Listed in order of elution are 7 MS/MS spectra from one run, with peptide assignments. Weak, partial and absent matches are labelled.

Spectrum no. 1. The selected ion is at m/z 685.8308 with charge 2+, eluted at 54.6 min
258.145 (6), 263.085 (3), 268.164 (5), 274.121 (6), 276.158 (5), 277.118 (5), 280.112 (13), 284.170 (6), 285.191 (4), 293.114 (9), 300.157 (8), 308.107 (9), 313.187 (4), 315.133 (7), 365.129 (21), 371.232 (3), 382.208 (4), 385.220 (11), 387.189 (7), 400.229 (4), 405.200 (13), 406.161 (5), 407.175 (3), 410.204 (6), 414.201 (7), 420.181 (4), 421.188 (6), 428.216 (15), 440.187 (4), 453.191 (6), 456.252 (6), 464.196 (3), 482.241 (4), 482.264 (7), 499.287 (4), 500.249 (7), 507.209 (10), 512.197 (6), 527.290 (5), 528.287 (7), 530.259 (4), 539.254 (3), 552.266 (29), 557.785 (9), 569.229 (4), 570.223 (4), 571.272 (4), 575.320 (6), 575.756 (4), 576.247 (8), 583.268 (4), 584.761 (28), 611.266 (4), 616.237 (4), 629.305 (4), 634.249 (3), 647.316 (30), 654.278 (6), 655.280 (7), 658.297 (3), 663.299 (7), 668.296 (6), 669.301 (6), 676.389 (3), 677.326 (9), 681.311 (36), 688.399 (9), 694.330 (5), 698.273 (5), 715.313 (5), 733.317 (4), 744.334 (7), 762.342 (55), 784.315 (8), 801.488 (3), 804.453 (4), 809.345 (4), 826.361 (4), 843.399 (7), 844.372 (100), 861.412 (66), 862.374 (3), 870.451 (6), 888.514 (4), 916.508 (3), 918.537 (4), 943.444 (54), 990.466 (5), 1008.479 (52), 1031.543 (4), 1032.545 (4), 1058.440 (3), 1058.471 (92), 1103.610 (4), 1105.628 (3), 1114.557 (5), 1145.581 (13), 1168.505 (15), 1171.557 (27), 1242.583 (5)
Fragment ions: -
Best match: no peptide assigned

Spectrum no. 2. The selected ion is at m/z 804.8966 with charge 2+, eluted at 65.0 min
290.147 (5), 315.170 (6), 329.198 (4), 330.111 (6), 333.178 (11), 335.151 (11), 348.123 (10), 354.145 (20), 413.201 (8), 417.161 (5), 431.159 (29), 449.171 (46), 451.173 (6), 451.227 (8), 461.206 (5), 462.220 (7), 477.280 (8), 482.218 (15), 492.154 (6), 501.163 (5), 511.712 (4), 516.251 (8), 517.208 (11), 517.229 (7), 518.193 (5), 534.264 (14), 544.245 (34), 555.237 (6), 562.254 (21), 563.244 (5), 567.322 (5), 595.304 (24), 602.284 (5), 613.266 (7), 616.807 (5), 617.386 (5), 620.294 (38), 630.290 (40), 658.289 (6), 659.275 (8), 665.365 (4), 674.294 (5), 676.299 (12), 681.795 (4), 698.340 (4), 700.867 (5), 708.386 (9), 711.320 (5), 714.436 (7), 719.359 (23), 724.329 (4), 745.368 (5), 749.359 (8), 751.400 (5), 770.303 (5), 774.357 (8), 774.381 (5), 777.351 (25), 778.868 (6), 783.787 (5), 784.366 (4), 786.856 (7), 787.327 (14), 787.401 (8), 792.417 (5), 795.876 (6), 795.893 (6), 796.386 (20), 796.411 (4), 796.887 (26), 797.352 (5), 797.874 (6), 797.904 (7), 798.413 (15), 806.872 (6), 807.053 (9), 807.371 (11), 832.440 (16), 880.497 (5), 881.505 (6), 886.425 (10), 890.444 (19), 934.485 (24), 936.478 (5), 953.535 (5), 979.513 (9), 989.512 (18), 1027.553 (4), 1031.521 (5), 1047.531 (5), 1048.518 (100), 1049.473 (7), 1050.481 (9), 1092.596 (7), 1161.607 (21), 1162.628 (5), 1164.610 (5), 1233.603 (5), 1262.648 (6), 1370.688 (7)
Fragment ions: [(315.170, "y3-H2O+"), (333.178, "y3+"), (354.145, "b3+"), (417.161, "GTEE internal"), (462.220, "y4+"), (517.208, "b4+"), (602.284, "y6-H2O+"), (613.266, "b5-NH3+"), (620.294, "y6+"), (630.290, "b5+"), (719.359, "y7+"), (795.893, "precursor-H2O++"), (796.386, "precursor-NH3++"), (796.887, "precursor-NH3++ iso1"), (832.440, "y8+"), (890.444, "b7+"), (979.513, "y9+"), (989.512, "b8+"), (1092.596, "y10+")]
Best match: QQD(-18.01)YLFIVGTEEGK
ID confidence: favoured, 65%

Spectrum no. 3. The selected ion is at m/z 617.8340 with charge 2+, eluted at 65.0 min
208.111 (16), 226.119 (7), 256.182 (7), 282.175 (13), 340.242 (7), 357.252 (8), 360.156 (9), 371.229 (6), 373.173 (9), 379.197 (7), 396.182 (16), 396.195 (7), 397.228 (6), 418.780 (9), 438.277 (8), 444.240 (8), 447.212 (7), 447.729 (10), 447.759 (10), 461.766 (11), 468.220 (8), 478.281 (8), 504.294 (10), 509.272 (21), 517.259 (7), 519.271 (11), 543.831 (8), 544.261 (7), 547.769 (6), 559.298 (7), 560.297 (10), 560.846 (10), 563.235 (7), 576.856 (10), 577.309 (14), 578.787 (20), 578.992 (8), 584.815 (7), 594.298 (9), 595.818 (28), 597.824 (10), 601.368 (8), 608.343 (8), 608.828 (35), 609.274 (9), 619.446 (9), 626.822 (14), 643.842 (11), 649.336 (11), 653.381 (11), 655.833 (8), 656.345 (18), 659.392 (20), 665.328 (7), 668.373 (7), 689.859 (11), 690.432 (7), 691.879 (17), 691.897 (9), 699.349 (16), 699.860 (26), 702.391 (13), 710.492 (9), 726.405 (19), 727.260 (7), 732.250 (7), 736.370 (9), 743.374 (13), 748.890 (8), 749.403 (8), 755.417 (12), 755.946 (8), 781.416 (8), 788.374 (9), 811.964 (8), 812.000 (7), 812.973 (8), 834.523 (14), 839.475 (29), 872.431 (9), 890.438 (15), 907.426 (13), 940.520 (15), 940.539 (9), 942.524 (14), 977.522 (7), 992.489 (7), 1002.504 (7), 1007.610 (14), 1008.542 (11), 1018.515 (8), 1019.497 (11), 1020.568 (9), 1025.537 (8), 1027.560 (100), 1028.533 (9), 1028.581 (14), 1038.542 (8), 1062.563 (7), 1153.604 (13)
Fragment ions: [(208.111, "b2-H2O+"), (226.119, "b2+"), (396.182, "b4+"), (461.766, "y8-H2O++"), (509.272, "b5+"), (608.828, "precursor-H2O++"), (656.345, "b6+"), (726.405, "y6+"), (743.374, "b7+"), (839.475, "y7+"), (872.431, "b8-H2O+"), (890.438, "b8+"), (940.520, "y8+")]
Best match: QPS(-18.01)TLFSFAVR
ID confidence: uncertain, 50%

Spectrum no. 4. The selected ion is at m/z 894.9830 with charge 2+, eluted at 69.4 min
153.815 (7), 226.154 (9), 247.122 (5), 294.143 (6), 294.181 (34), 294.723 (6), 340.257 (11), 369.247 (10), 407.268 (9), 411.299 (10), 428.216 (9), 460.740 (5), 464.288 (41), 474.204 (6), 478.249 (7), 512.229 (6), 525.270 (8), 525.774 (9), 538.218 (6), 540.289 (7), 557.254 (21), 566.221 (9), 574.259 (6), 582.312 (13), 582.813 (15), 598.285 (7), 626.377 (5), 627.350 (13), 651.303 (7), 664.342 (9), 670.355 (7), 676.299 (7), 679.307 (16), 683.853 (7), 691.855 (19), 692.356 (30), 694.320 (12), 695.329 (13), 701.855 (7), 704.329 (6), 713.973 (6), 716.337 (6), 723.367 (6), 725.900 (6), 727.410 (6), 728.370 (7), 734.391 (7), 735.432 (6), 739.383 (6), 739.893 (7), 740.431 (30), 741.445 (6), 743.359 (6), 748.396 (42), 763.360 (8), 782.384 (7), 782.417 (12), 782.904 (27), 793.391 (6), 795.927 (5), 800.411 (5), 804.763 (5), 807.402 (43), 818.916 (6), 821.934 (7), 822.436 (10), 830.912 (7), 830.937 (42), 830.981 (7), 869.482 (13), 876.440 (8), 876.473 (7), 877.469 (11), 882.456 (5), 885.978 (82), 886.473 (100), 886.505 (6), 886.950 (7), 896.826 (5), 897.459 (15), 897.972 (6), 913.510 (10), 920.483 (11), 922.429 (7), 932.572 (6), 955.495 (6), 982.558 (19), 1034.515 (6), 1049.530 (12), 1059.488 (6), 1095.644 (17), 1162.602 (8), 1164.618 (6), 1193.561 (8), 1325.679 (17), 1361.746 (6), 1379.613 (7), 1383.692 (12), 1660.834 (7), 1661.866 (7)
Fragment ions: [(226.154, "b2+"), (294.181, "y2+"), (407.268, "y3+"), (428.216, "b4+"), (464.288, "y4+"), (525.270, "b9++"), (525.774, "b9++ iso1"), (627.350, "y5+"), (691.855, "b12++"), (692.356, "b12++ iso1"), (739.383, "b13-H2O++"), (739.893, "b13-NH3++"), (740.431, "y6+"), (748.396, "b13++"), (782.417, "y13++"), (821.934, "b14++"), (822.436, "y14-NH3++"), (830.937, "y14++"), (885.978, "precursor-H2O++"), (886.473, "precursor-NH3++"), (1049.530, "b9+"), (1162.602, "b10+"), (1325.679, "b11+"), (1361.746, "y11+"), (1660.834, "y14+")]
Best match: KPSDDQLLKLYGLFK with an aluminium ion in place of three protons (+23.958 Da); the site is not settled
ID confidence: probable, 90%

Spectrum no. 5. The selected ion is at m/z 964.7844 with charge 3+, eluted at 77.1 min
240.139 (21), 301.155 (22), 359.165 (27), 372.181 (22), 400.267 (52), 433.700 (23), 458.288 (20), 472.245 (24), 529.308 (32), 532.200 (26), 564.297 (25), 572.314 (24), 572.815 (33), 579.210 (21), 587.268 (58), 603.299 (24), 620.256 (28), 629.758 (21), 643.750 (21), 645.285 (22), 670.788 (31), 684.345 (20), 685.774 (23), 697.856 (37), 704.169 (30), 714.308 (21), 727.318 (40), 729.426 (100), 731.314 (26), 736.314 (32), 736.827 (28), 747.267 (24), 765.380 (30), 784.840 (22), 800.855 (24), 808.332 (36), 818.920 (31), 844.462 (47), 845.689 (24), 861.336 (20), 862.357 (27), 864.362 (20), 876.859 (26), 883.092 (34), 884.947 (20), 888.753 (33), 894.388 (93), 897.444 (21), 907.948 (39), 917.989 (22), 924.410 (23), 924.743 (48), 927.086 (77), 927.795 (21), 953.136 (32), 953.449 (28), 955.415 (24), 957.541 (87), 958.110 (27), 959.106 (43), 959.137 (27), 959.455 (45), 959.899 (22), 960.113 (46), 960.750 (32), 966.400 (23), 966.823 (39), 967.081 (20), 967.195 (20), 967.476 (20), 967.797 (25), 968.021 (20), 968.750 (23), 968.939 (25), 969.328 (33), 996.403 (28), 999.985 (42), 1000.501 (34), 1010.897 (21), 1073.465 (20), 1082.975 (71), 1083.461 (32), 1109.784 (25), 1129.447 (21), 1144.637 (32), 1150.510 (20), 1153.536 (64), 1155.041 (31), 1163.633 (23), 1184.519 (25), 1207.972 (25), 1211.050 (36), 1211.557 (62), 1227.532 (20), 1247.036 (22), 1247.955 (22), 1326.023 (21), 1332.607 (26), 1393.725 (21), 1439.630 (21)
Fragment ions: [(400.267, "y3+"), (472.245, "b4+"), (572.314, "y9++"), (572.815, "y9++ iso1"), (587.268, "b5+"), (714.308, "b7-NH3+"), (729.426, "y6+"), (731.314, "b7+"), (784.840, "b15-H2O++"), (844.462, "y7+"), (888.753, "y23+++"), (894.388, "b8+"), (927.086, "y24+++"), (957.541, "y8+"), (959.106, "precursor-NH3+++"), (959.899, "b17-NH3++"), (999.985, "y17++"), (1073.465, "b19-H2O++"), (1153.536, "y20++"), (1211.050, "y21++"), (1211.557, "y21++ iso1"), (1247.036, "b22++"), (1332.607, "y23++"), (1393.725, "y11+")]
Best match: IDDKDGSYSSGC(+57.02)TLSYWLDSVE(+14.02)RPK
ID confidence: outside chance, 30%

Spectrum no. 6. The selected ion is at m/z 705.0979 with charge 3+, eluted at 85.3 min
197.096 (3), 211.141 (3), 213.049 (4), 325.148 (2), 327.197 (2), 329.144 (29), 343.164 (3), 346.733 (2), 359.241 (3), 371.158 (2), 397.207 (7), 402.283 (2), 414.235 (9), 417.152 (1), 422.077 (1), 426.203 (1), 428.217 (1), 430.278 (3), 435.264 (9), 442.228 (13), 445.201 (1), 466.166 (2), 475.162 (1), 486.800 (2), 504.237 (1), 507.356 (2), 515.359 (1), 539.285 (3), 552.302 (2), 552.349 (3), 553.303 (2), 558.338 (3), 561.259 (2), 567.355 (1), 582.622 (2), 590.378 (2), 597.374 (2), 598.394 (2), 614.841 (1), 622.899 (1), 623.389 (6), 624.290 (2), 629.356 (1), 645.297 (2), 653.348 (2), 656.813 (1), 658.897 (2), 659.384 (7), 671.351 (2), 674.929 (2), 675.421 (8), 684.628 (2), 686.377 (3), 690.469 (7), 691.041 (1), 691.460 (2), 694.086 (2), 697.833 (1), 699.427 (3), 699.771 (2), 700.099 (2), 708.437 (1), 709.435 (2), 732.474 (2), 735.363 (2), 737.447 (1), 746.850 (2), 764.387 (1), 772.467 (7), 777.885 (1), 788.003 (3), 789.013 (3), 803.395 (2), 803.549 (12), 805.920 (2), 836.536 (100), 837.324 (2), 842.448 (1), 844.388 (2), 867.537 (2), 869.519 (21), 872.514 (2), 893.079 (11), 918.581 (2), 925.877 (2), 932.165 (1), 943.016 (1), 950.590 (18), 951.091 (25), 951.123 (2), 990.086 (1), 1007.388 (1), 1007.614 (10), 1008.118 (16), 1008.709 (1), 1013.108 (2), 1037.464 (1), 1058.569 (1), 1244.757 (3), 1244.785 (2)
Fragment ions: [(325.148, "b3-H2O+"), (343.164, "b3+"), (359.241, "y3+"), (430.278, "y4+"), (435.264, "y8++"), (553.303, "b5+"), (558.338, "y5+"), (622.899, "b11++"), (659.384, "y6+"), (674.929, "y12++"), (699.427, "precursor-NH3+++"), (772.467, "y7+"), (869.519, "y8+"), (1244.785, "b11+")]
Best match: INDLPIVRPIIPLTQAVAR(+14.02)
ID confidence: uncertain, 40%

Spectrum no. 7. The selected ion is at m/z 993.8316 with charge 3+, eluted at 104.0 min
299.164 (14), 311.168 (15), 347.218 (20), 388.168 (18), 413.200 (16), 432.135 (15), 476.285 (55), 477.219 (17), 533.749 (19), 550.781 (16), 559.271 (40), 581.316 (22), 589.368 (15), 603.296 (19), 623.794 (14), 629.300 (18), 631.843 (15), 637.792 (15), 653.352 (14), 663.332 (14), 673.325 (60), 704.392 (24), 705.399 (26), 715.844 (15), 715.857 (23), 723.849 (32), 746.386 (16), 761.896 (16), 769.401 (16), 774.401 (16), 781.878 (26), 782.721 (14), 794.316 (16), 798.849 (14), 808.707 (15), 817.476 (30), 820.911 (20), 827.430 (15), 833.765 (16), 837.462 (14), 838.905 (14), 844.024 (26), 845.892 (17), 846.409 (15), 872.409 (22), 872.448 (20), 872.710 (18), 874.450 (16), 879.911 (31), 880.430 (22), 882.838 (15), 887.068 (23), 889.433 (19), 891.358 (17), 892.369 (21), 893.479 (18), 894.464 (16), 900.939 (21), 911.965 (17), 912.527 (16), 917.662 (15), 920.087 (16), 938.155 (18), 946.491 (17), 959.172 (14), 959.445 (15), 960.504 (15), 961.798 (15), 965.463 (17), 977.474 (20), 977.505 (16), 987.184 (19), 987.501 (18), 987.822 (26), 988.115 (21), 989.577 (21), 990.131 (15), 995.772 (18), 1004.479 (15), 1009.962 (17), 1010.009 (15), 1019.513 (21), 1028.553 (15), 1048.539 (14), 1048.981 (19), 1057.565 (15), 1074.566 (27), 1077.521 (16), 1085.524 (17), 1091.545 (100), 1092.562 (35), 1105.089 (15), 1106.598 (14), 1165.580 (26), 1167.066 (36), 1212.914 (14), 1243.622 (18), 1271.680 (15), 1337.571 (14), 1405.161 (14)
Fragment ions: [(476.285, "y4+"), (559.271, "b10++"), (589.368, "y5+"), (623.794, "b11++"), (653.352, "y11++"), (673.325, "b12++"), (704.392, "y6+"), (723.849, "b13++"), (817.476, "y7+"), (891.358, "b8+"), (977.505, "y8+"), (987.822, "precursor-H2O+++"), (1091.545, "y9+")]
Best match: C(+39.99)PHDVADLILEVTDITLNC(+57.02)IDLSTLR
ID confidence: outside chance, 35%

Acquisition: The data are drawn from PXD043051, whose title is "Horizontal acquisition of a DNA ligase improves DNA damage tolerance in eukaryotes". Sample: Adineta vaga. Recorded for this sample: material: whole animal soluble protein extract. Peptides were generated by digestion with trypsin. Acquisition instrument: timsTOF Pro.